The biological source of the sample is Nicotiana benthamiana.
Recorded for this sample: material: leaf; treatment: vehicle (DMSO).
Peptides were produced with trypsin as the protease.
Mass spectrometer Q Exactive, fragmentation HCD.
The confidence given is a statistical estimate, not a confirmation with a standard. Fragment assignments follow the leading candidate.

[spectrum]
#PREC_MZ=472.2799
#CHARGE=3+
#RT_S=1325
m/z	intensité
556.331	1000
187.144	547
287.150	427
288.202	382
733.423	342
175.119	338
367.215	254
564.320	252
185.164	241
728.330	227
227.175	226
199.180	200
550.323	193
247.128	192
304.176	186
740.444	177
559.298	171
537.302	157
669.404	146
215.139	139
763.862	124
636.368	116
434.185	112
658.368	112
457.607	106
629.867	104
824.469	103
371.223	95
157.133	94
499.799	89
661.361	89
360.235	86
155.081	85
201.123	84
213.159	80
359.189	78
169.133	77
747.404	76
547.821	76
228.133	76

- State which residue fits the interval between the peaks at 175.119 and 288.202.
  Peak-to-peak difference 113.083; matches leucine or isoleucine (L/I), residue mass 113.084.

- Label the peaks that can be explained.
  m/z 175.12: y(1) +R
m/z 288.20: y(2) +I
m/z 556.33: y(10)^2
m/z 371.22: y(10)^3
m/z 304.18: b(2) +FR
m/z 559.30: b(5) +PGT
m/z 658.37: b(6) +V
m/z 499.80: b(9)^2 +ALR
m/z 564.32: b(10)^2 +E
m/z 669.40: y(5)-NH3
m/z 740.44: y(6)-NH3
m/z 547.82: y(10)-NH3^2
m/z 287.15: b(2)-NH3
m/z 824.47: b(8)-H2O
m/z 155.08: internal PG
m/z 201.12: internal TV

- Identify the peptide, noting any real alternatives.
  FRPGTVALREIR
Conf.: 0.99
Next best: none close